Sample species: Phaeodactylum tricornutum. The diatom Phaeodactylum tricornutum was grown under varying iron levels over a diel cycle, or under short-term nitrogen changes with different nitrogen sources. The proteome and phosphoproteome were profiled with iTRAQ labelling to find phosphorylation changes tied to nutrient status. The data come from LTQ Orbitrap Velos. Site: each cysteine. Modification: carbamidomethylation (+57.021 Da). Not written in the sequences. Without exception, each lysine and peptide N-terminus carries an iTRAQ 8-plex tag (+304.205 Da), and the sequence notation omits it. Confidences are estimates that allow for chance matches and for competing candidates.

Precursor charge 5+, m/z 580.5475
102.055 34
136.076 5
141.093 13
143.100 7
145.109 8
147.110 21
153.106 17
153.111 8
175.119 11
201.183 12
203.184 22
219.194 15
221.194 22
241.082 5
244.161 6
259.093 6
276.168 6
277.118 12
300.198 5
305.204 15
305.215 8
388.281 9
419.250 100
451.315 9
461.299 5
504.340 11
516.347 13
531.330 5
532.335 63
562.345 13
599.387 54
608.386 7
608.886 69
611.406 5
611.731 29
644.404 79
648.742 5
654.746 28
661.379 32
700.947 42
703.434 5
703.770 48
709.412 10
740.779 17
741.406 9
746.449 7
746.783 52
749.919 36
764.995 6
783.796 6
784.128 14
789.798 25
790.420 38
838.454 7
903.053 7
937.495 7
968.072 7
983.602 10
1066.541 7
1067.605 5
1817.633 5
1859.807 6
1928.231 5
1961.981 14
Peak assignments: {"175.119": "y1 +R", "276.168": "y2 +T", "599.387": "y5 +PLI", "300.198": "y5(2+)", "516.347": "y6(2+) +K", "608.886": "y8(2+) +GQ", "644.404": "y9(2+) +A", "700.947": "y10(2+) +I", "611.731": "y11(3+) +K", "654.746": "y12(3+) +E", "703.770": "y13(3+) +F", "746.783": "y14(3+) +E", "789.798": "y15(3+) +E", "419.250": "b1 +N", "532.335": "b2 +I", "661.379": "b3 +E", "790.420": "b4 +E", "937.495": "b5 +F", "1066.541": "b6 +E", "749.919": "b7(2+) +K", "741.406": "b7-17(2+)", "504.340": "a2", "241.082": "internal-EE-18", "259.093": "internal-EE", "277.118": "internal-EF", "562.345": "internal-EK", "709.412": "internal-FEK", "838.454": "internal-EFEK", "102.055": "immonium E", "305.215": "whole tag"}
Hits:
  NIEEFEKIAGQKPLITR (confidence 99%)
Modifications: only the fixed ones
Calculated mass: 2897.7107 Da
Share of listed intensity explained: 72%
Stretches of unproven order: G10-Q11, P13-I15